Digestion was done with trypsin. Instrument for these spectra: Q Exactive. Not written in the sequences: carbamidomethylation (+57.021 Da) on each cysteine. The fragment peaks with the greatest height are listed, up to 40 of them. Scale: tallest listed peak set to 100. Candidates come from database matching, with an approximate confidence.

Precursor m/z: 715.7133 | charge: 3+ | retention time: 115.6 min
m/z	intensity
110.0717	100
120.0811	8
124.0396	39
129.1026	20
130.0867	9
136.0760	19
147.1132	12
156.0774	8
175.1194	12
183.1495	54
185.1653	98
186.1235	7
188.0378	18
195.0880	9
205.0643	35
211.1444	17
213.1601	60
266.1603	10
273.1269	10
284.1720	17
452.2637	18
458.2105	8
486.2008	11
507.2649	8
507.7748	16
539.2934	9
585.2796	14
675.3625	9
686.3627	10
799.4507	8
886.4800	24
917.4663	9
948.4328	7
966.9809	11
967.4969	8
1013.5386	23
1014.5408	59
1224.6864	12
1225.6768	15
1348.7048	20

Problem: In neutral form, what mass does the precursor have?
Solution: (m/z − 1.00728) × 3 = 2144.118 Da.

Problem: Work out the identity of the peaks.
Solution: 147.1132 is y1 +K, 284.1720 is y2 +H, 452.2637 is y4 +PA, 539.2934 is y5 +S, 686.3627 is y6 +F, 799.4507 is y7 +L, 886.4800 is y8 +S, 1348.7048 is y12, 213.1601 is b2 +VI, 129.1026 is y1-H2O, 130.0867 is y1-NH3, 266.1603 is y2-H2O, 185.1653 is a2, 195.0880 is internal GH, 110.0717 is imm(H), 120.0811 is imm(F), 136.0760 is imm(Y)

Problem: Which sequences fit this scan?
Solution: VIVGYGHAPEHVSLFSPAHK, very strong

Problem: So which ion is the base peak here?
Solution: Ion: imm(H). m/z: 110.0717. Corresponds to the immonium ion of histidine.

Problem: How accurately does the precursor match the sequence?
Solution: Calculated m/z 715.7128 implies an error of +0.6 ppm.